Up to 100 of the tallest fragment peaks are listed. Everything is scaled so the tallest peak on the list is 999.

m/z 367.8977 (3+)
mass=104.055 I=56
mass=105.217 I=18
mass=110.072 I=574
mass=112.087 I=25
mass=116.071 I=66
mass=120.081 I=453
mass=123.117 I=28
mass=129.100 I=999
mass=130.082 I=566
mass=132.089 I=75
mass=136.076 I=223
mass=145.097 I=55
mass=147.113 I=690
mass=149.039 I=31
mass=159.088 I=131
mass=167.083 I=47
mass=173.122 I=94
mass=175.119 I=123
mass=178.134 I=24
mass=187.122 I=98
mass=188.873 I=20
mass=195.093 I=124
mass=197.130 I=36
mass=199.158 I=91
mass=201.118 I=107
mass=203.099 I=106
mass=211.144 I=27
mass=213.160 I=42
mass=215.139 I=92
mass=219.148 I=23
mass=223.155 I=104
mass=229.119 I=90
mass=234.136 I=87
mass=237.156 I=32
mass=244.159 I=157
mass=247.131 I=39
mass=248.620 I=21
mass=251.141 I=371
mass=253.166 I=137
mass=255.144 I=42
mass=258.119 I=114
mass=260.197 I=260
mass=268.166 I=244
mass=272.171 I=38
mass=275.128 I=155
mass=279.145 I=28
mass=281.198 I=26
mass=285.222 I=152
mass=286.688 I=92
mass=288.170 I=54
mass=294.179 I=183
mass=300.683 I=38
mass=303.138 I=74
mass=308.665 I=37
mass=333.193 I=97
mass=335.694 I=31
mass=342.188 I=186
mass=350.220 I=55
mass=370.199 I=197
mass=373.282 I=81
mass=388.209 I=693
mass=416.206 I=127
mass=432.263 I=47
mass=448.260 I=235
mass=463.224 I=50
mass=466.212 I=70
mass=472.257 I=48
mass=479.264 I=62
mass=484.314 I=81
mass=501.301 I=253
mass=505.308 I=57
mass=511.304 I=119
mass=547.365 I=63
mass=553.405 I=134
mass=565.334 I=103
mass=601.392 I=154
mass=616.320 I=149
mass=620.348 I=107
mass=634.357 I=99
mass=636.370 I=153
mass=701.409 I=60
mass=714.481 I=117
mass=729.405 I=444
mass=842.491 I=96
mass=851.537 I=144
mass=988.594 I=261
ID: LHHIVELLK
Conf.: 99%
Modified residues: none
Precursor error: +0.6 ppm
Observed mass: 1100.671 Da
Peak labels: 147.113 (y1 +K); 260.197 (y2 +L); 373.282 (y3 +L); 601.392 (y5 +VE); 714.481 (y6 +I); 851.537 (y7 +H); 988.594 (y8 +H); 388.209 (b3 +LHH); 300.683 (b5^2 +IV); 729.405 (b6 +E); 842.491 (b7 +L); 484.314 (y4-18); 370.199 (b3-18); 223.155 (a2); 701.409 (a6); 350.220 (int. HIV); 479.264 (int. HIVE); 110.072 (imm. H)

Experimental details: The sample was digested using trypsin.